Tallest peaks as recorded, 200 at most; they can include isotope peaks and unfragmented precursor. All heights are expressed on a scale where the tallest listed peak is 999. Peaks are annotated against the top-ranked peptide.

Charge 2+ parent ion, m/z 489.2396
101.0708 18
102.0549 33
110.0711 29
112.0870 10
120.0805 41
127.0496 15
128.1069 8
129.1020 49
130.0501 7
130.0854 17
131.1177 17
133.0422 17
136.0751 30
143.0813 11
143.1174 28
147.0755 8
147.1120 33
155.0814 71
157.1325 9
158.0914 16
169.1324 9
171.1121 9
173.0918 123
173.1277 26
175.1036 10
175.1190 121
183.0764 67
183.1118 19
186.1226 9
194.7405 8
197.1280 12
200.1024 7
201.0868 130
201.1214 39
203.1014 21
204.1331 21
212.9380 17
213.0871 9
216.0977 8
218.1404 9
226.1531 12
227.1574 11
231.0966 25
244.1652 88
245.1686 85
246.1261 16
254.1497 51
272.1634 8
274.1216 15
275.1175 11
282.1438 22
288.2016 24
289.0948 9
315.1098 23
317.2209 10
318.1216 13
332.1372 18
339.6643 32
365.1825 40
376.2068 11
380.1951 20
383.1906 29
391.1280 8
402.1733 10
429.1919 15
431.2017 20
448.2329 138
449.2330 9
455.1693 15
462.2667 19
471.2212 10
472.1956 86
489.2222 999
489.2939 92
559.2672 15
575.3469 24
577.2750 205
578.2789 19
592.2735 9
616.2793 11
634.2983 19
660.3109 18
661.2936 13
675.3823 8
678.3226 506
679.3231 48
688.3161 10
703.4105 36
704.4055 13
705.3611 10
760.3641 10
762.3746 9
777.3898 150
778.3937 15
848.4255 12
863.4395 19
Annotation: 175.12 is y1, 288.20 is y2, 448.23 is y3, 577.28 is y4, 678.32 is y5, 339.66 is y5++, 777.39 is y6, 848.43 is y7, 201.09 is b2, 158.09 is y1-NH3, 431.20 is y3-NH3, 559.27 is y4-H2O, 660.31 is y5-H2O, 661.29 is y5-NH3, 760.36 is y6-NH3, 380.20 is y6-H2O++, 183.08 is b2-H2O, 282.14 is b3-H2O, 383.19 is b4-H2O, 102.05 is a1, 173.09 is a2, 272.16 is a3, 143.12 is int(AV-CO), 171.11 is int(AV), 173.13 is int(VT-CO), 183.11 is int(VT-H2O), 201.12 is int(VT), 203.10 is int(TE-CO), 213.09 is int(TE-H2O), 231.10 is int(TE), 391.13 is int(TEC[+57.0215]), 112.09 is imm. R-NH3, 133.04 is imm. C(cam), 449.23 is y3 iso1, 578.28 is y4 iso1, 679.32 is y5 iso1, 778.39 is y6 iso1
Candidates, best first:
#1 EAVTEC[+57.0215]LR 0.99
Modified residues: carbamidomethylation on C6
Elemental formula: C39H68N12O15S
Calculated mass: 976.4648 Da
Backbone bonds with an ion: 7 of 7
From protein: Glycerophosphodiester phosphodiesterase 1 (Gde1, Q9JL56)
Taxon: Mus musculus
Measured neutral mass: 976.465 Da
Order not shown by the fragments: none
Another precursor seems to contribute: IC[+57.0215]QIVSTR, charge 2, m/z 488.76; its peaks: 274.12 is b2, 462.27 is y4, 575.35 is y5, 703.41 is y6, 863.44 is y7

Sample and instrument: The sample comes from Mus musculus. Experimental condition: genotype: wild type; material: lung; extract: integral membrane fraction (carbonate-extracted); time: adult. The protease here was trypsin.